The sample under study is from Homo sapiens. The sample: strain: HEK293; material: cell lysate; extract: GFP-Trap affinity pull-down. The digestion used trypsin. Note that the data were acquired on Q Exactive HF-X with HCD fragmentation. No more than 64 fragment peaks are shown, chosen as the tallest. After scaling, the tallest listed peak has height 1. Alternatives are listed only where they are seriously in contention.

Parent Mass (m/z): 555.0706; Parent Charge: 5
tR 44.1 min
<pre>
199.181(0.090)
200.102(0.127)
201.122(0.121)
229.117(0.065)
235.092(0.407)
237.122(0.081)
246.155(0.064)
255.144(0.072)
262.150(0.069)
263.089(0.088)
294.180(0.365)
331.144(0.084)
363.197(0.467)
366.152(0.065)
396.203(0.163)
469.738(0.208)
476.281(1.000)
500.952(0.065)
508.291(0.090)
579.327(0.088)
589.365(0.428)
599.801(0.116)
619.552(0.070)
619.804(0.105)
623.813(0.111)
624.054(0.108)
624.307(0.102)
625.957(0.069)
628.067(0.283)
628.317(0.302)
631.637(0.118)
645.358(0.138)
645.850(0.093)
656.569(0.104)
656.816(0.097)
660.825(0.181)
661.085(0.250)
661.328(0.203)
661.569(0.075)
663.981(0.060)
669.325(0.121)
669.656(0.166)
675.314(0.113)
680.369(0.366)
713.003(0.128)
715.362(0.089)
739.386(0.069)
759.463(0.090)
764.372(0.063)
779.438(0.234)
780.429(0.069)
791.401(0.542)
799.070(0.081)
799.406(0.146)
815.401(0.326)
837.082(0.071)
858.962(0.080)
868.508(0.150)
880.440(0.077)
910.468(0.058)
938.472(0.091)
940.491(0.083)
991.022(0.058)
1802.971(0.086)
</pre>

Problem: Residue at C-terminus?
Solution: Arginine (R)

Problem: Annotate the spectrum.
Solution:
mz,ion
262.15,y2
363.20,y3
476.28,y4
589.37,y5
759.46,y7
500.95,y13+++
858.96,y15++
940.49,y16++
991.02,y17++
715.36,y18+++
799.07,y21+++
837.08,y22+++
263.09,b2
235.09,a2
366.15,internal-NGGH
799.41,y21+++ iso1

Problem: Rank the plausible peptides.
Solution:
1) MMNGGHYTYSENRVEKDGLILTSR (firm)

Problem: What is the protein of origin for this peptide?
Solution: Parkinson disease protein 7 (PARK7, Q99497), residues 133 to 156.